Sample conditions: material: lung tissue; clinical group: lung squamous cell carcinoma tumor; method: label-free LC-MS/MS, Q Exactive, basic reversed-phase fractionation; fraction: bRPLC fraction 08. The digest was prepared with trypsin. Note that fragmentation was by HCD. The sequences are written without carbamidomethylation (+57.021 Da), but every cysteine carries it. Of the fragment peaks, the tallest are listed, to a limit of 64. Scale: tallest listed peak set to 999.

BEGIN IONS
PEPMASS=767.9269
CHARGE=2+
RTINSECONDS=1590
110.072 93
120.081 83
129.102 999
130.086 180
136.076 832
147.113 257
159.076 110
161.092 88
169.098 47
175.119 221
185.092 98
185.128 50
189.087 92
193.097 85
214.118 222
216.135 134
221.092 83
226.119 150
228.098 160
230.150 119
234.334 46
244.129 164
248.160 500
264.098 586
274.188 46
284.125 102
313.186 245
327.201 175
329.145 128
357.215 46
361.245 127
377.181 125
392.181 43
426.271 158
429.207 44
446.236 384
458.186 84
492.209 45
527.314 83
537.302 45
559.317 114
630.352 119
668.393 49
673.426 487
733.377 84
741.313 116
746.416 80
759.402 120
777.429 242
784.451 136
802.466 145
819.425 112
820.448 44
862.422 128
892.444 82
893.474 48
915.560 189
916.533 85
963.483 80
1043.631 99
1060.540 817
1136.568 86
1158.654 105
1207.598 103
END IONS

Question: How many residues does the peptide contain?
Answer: 13 residues.

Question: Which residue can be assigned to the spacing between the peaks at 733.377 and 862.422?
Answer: The residue mass of glutamate (E) is 129.043, which matches the gap of 129.045.

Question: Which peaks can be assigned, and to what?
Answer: 129.102 y(1)-H2O, 130.086 y(1)-NH3, 136.076 imm Y, 147.113 y(1), 230.150 y(2)-H2O, 248.160 y(2), 264.098 b(2), 313.186 internal PSK, 357.215 internal LDK, 361.245 y(3), 377.181 b(3), 392.181 internal YLD, 426.271 internal PSKI, 492.209 b(4), 673.426 y(6), 733.377 b(6), 759.402 parent-NH3++, 784.451 y(7)-H2O, 802.466 y(7), 862.422 b(7), 915.560 y(8), 1043.631 y(9), 1158.654 y(10)

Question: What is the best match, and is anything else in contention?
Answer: (carb)-GYLDKLEPSKITK
Conf.: 0.99

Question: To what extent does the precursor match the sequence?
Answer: Calc. m/z 767.9274, error -0.7 ppm.